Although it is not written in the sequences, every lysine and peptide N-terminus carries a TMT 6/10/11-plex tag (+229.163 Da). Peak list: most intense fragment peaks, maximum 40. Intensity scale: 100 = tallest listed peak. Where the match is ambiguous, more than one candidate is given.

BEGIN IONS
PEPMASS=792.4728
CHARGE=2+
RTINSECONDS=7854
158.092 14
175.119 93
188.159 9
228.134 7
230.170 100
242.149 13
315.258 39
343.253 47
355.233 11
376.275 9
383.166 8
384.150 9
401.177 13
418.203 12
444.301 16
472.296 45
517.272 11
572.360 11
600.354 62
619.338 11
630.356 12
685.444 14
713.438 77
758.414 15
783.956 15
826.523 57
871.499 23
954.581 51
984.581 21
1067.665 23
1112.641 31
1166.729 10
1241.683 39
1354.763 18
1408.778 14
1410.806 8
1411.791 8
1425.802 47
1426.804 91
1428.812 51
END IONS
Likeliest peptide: LEQLIQLVQDR
Estimated probability: 99%
Chemical formula: C67[13C]4H123N18[15N]O21
Theoretical neutral mass: 1582.9245 Da
Explained intensity: 76%
Bonds covered: 9 of 10
Source protein: Transient receptor potential cation channel protein painless (pain, Q9W0Y6)
Observed mass: 1582.931 Da
Fragment ions: 175.119 y1 | 418.203 y3 | 517.272 y4 | 630.356 y5 | 758.414 y6 | 871.499 y7 | 984.581 y8 | 1112.641 y9 | 1241.683 y10 | 343.253 b1 | 472.296 b2 | 600.354 b3 | 713.438 b4 | 826.523 b5 | 954.581 b6 | 1067.665 b7 | 1166.729 b8 | 158.092 y1-NH3 | 401.177 y3-NH3 | 315.258 a1 | 444.301 a2 | 572.360 a3 | 685.444 a4 | 783.956 precursor-NH3 2+ | 228.134 internal VQ | 242.149 internal QL | 355.233 internal QLI | 230.170 tag ion

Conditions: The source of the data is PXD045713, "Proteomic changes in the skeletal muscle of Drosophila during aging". The sample comes from Drosophila melanogaster. Sample conditions: run type: fraction series; strain: w1118; material: thorax (skeletal muscle), male; mixed conditions: age 1 week and 8 weeks; fraction: 10. Digested with trypsin. Acquired on Orbitrap Fusion with HCD.